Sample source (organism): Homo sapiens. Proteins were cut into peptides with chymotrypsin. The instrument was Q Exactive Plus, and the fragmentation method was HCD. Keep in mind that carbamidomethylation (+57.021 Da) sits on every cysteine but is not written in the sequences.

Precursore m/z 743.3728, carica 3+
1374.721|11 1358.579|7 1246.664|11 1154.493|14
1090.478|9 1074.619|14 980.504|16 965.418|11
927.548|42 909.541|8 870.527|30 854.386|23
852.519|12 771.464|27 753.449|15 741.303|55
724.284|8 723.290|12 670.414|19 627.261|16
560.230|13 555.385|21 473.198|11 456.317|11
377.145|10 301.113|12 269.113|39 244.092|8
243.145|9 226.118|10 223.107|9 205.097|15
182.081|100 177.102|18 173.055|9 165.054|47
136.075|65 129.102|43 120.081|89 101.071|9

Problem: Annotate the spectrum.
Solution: y1 = 182.081, y2 = 269.113, y5 = 627.261, y6 = 741.303, y7 = 854.386, y10 = 1154.493, y12 = 1358.579, b4 = 456.317, b5 = 555.385, b6 = 670.414, b7 = 771.464, b8 = 870.527, b9 = 927.548, b10 = 1074.619, b12 = 1246.664, b13 = 1374.721, b18²⁺ = 980.504, y6-H2O = 723.290, y6-NH3 = 724.284, y8-NH3 = 965.418, b7-H2O = 753.449, b8-H2O = 852.519, b9-H2O = 909.541, int GD = 173.055, int GF-CO = 177.102, int GF = 205.097, int NK = 243.145, int DQ = 244.092, int GDQ = 301.113, int GFGD = 377.145, int NKDD = 473.198, Imm-Q = 101.071, Imm-F = 120.081, Imm-Y = 136.075

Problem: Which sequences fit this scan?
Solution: KLTIVDTVGFGDQINKDDSY
Confidence: firm

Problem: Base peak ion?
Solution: The ion at m/z 182.081 is y1, corresponding to the last residue (Y), charge 1+.

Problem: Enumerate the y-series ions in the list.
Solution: y1, y2, y5, y6, y7, y10 and y12.